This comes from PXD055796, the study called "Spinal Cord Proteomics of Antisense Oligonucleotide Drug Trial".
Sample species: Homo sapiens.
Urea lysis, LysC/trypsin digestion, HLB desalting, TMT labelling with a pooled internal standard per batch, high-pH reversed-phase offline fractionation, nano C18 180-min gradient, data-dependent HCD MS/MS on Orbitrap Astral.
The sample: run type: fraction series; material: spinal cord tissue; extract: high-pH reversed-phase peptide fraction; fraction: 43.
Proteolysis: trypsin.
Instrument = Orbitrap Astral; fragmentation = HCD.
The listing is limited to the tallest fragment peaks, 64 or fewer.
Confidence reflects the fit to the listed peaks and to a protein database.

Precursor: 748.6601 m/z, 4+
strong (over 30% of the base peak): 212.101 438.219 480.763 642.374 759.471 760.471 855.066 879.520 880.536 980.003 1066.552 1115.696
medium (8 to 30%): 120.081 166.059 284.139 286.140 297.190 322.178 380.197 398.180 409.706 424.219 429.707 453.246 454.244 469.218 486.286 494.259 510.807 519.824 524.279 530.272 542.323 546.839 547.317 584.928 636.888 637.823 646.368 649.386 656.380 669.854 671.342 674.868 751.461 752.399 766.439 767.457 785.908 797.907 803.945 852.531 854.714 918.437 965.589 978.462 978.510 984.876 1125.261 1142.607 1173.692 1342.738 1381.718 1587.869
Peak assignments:
* 438.219 = b5 2+
* 751.461 = y4
* 120.081 = Imm-F
* 1173.692 = y8
* 429.707 = b5-NH3 2+
* 965.589 = y6
* 1587.869 = y12-H2O
* 636.888 = y9 2+
* 978.510 = b15 2+
* 671.342 = b3
* 409.706 = b4 2+
Likeliest peptide: (tmtpro)-HDNFGIVEGLMTTVHAITATQK(tmtpro)
Confidence: 70%